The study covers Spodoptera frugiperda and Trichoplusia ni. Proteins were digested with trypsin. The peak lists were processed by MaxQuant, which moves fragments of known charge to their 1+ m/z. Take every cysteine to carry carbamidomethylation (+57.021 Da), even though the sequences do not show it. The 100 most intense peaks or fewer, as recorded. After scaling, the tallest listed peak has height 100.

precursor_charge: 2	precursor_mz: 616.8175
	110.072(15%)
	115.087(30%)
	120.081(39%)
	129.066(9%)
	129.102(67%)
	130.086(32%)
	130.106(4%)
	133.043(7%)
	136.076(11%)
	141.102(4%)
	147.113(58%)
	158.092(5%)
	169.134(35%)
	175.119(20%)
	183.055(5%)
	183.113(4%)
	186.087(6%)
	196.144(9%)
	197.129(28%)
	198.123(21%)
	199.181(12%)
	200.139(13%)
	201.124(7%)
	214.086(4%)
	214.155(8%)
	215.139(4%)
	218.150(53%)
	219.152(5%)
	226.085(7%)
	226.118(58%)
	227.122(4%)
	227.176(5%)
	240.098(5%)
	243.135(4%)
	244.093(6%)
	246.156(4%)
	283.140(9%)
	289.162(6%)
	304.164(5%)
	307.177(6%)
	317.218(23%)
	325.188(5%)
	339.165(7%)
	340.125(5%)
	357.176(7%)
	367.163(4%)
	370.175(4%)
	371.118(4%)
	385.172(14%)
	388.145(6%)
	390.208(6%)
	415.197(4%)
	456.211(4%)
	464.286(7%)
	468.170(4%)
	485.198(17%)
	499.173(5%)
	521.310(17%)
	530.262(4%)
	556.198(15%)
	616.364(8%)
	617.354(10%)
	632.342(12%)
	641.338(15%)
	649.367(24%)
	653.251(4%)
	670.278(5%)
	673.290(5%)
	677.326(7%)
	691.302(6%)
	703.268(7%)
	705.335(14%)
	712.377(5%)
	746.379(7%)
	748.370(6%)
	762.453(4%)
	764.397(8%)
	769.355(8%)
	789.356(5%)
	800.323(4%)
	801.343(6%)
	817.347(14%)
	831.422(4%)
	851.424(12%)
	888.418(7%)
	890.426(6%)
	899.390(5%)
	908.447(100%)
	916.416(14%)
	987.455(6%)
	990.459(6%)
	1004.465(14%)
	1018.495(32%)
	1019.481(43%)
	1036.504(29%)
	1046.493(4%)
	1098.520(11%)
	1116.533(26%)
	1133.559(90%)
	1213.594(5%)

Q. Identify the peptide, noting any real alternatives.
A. VPQGSDQGFVAK
Probability: 0.99
Alternatives: none

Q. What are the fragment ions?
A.
y1	147.113
y2	218.150
y3	317.218
y4	464.286
y5	521.310
y6	649.367
y7	764.397
y8	851.424
y9	908.447
y10	1036.504
y11	1133.559
b2	197.129
b3	325.188
b8	769.355
b9	916.416
y1-H2O	129.102
y1-NH3	130.086
y2-H2O	200.139
y2-NH3	201.124
y6-NH3	632.342
y7-H2O	746.379
y10-H2O	1018.495
y10-NH3	1019.481
y11-NH3	1116.533
b3-H2O	307.177
b9-NH3	899.390
a2	169.134
a9	888.418
QG-CO internal	158.092
QG internal	186.087
PQ-CO internal	198.123
PQ internal	226.118
DQ internal	244.093
PQG internal	283.140
GFV internal	304.164
PQGS internal	370.175
QGSD internal	388.145
PQGSD internal	485.198
immonium F	120.081
y1-H2O isotope	130.106
y2 isotope	219.152
PQ internal isotope	227.122

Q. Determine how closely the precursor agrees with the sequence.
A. We calculate m/z 616.8171, so the error is +0.6 ppm.

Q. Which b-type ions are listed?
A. b2, b3, b8 and b9.